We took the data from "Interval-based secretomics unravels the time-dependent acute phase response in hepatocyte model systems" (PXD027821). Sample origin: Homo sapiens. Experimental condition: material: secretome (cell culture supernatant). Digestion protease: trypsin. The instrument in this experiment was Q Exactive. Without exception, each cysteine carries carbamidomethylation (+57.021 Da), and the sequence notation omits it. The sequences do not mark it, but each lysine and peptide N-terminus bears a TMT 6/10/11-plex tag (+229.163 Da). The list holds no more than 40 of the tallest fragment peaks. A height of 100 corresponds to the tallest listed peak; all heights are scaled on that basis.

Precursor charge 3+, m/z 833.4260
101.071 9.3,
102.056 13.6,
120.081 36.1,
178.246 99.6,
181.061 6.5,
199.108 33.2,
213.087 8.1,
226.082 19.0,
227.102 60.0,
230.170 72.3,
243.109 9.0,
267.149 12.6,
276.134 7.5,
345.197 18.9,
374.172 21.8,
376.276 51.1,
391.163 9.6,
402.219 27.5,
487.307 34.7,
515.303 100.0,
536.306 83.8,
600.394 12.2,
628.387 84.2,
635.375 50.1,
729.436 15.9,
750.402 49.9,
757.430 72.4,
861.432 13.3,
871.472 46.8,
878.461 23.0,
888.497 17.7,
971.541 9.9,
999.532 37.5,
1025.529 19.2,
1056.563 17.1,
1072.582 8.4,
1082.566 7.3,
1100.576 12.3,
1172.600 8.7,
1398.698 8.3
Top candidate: DGLLENQTPEFFQDVCK, 0.99
Modifications: only the fixed ones
Calculated mass: 2497.2565 Da
Precursor mass error: -0.1 ppm
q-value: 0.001
Source protein: Fatty acid synthase (FASN, P49327)
Taxon: Homo sapiens
Precursor neutral mass: 2497.256 Da
Stretches of unproven order: P9-E10
Ion assignments: 101.071 Imm-Q; 102.056 Imm-E; 120.081 Imm-F; 199.108 internal TP; 227.102 internal PE; 230.170 whole tag; 243.109 internal NQ; 276.134 internal FQ; 345.197 b1; 374.172 internal PEF; 376.276 y1; 391.163 internal FQD; 402.219 b2; 487.307 a3; 515.303 b3; 536.306 y2; 600.394 a4; 628.387 b4; 635.375 y3; 729.436 a5; 750.402 y4; 757.430 b5; 861.432 y5-NH3; 871.472 b6; 878.461 y5; 971.541 a7; 999.532 b7; 1025.529 y6; 1072.582 a8; 1082.566 b8-H2O; 1100.576 b8; 1172.600 y7; 1398.698 y9